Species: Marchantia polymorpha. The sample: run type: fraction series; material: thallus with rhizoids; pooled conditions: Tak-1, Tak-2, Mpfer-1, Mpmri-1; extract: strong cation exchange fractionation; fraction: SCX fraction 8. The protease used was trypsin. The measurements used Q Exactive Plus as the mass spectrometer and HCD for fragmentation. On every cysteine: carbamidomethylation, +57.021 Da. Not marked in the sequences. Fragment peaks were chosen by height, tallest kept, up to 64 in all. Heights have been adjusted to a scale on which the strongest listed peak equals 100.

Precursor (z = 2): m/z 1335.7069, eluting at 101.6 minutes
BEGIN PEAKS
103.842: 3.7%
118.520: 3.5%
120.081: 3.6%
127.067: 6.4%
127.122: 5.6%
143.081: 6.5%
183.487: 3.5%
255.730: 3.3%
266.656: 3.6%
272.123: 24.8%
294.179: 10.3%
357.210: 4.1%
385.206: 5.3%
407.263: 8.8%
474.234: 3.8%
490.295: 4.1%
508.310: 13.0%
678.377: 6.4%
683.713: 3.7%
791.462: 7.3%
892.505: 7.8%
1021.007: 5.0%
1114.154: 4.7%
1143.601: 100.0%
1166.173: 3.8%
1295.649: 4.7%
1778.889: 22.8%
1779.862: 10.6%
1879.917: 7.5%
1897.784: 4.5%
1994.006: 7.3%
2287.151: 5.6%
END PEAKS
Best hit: AAEIPPVLTPEASVASFMTDVANLVK, probability 90%
Mods: none; Monoisotopic mass: 2669.3986 Da; Backbone bonds with an ion: 7 of 25; Protein's organism: Marchantia polymorpha; Measured neutral mass: 2669.399 Da; Stretches of unproven order: P5-V7, P10-V14, A15-K26
Matched peaks: y22++ (1143.601); b3 (272.123); y17 (1778.889); int PPVLT (508.310); int PPV (294.179); int IPPV (407.263); b9 (892.505); y18 (1879.917); b8 (791.462); b2 (143.081); b7 (678.377); b4 (385.206); y12 (1295.649); a4 (357.210); immonium F (120.081)